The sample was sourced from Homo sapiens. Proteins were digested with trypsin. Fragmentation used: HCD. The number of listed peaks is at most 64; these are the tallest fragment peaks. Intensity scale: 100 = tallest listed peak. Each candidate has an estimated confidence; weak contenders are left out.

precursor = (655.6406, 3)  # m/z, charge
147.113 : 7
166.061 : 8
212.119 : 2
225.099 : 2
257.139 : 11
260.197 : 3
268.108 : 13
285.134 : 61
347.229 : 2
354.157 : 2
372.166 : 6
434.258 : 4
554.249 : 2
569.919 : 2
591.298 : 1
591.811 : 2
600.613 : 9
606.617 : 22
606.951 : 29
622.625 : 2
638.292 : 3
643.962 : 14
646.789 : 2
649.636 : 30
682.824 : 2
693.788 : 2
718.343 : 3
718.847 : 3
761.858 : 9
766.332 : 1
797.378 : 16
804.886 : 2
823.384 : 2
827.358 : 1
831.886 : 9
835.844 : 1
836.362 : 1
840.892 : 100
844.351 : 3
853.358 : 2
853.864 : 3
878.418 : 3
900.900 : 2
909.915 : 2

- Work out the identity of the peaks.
  y1 +K at 147.11; y2 +L at 260.20; y3 +S at 347.23; y4 +S at 434.26; y9 at 878.42; y13++ at 682.82; y14++ +A at 718.34; y15++ +S at 761.86; y16++ +A at 797.38; y17++ +S at 840.89; y18+++ +H at 606.62; b2 +FH at 285.13; b3 +S at 372.17; b15++ at 766.33; b17++ +SS at 853.36; y17-H2O++ at 831.89; b3-H2O at 354.16; b17-H2O++ at 844.35; b18-H2O++ at 900.90; a2 at 257.14; p-H2O+++ at 649.64; int. HS at 225.10; y18+++ iso1 at 606.95; y14++ iso1 at 718.85; b17++ iso1 at 853.86

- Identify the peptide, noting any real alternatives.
  * FHSASASRNEGGNSESSLK (confidence 99%)